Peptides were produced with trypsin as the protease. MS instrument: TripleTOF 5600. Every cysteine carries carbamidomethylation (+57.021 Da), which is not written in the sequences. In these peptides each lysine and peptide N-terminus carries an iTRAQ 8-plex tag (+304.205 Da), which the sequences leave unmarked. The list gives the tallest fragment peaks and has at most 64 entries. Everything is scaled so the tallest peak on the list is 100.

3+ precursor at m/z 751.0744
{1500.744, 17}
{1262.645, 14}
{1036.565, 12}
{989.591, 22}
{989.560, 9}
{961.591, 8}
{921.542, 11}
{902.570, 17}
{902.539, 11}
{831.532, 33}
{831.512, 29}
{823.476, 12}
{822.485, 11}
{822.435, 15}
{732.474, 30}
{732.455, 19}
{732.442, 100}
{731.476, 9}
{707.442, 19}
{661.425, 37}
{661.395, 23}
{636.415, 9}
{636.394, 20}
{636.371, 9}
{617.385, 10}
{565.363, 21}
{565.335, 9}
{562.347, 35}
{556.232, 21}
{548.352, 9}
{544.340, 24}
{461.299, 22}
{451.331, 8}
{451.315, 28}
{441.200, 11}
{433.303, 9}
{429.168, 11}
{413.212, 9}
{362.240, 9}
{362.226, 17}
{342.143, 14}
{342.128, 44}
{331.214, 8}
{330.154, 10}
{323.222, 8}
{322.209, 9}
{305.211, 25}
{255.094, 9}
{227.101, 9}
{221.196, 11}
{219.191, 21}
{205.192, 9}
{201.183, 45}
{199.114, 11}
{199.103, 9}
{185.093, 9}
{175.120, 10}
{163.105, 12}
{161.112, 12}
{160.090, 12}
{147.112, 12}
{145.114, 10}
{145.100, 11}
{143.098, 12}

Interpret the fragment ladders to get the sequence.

Precursor m/z 751.0744 at 3+ works out to 2250.201 Da neutral mass.

y fragments, read from the C-terminus, starting with one water and one proton (19.018):
y1 451.315: +432.297 = K(+304.21)
y2 565.363: +114.048 = N
y3 636.394: +71.031 = A
y4 707.442: +71.048 = A
y6 921.542: +214.100 = a gap, perhaps D + V
y7 1036.565: +115.023 = D
y9 1262.645: +226.080 = a gap, perhaps E + P
MH+ exceeds the last y ion by 988.56, corresponding to a gap that this step does not resolve

Start at 1.007 (a proton) and follow the b series from the N-terminus:
b1 362.240: +361.233 = G with the terminal +304.21
b2 461.299: +99.059 = V
b3 562.347: +101.048 = T
b4 661.425: +99.078 = V
b5 732.455: +71.030 = A
b6 831.532: +99.077 = V
b7 902.570: +71.038 = A
b8 989.591: +87.021 = S

Combined: GVTVAVAS<gap 226.080>D<gap 214.100>AANK. These steps give only the mass of each gap.

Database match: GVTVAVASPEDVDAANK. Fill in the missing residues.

226.080: PE, 226.095 by calculation
214.100: VD, 214.095 by calculation
The peptide's calculated mass is 2250.232 Da.

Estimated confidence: 0.99
Peaks accounted for: 451.315 = y1 +K | 565.363 = y2 +N | 636.394 = y3 +A | 707.442 = y4 +A | 921.542 = y6 +VD | 1036.565 = y7 +D | 1262.645 = y9 +PE | 362.240 = b1 +G | 461.299 = b2 +V | 562.347 = b3 +T | 661.425 = b4 +V | 732.455 = b5 +A | 831.532 = b6 +V | 902.570 = b7 +A | 989.591 = b8 +S | 544.340 = b3-H2O | 433.303 = a2 | 342.128 = int PED | 441.200 = int PEDV